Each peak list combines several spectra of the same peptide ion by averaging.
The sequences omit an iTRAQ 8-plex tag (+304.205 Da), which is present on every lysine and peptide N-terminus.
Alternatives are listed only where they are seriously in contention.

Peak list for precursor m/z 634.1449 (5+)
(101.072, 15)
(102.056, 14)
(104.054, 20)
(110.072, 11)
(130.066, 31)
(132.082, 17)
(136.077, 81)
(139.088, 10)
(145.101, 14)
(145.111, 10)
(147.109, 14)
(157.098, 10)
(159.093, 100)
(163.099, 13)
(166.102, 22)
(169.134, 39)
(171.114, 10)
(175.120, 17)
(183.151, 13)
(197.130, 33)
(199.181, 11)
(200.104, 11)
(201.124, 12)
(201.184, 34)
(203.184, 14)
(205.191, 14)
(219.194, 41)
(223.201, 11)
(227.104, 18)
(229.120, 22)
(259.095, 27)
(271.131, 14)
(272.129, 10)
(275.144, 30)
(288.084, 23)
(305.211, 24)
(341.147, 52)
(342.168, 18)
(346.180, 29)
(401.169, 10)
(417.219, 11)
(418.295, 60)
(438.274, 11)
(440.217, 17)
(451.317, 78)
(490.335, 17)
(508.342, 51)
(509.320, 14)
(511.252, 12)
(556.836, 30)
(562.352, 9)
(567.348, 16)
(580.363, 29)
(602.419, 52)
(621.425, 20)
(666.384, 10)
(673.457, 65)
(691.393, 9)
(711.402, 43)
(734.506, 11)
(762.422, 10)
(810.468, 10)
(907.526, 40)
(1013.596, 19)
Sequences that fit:
  LAIAPENVAYVGDDLIDWPVMEK (fairly confident, 90%)
Formula: C131[13C]14H228N32[15N]2O42S
Calculated monoisotopic mass: 3165.6881 Da
From protein: 3-deoxy-D-manno-octulosonate 8-phosphate phosphatase KdsC (kdsC, P0ABZ4)
Protein positions: 113-135
Order taken from the database: A2-I3, P5-N7, V8-W18
Ions assigned: 102.056 imm. E | 104.054 imm. M | 136.077 imm. Y | 159.093 imm. W | 272.129 internal VGD | 288.084 internal GDD | 305.211 cleaved tag | 341.147 internal PEN | 401.169 internal GDDL | 418.295 b1 | 440.217 internal PENV | 451.317 y1 | 511.252 internal PENVA | 562.352 y2-H2O | 580.363 y2 | 602.419 b3 | 673.457 b4 | 711.402 y3 | 810.468 y4 | 907.526 y5 | 1013.596 b7

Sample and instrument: Organism: Escherichia coli. The method of fragmentation was HCD.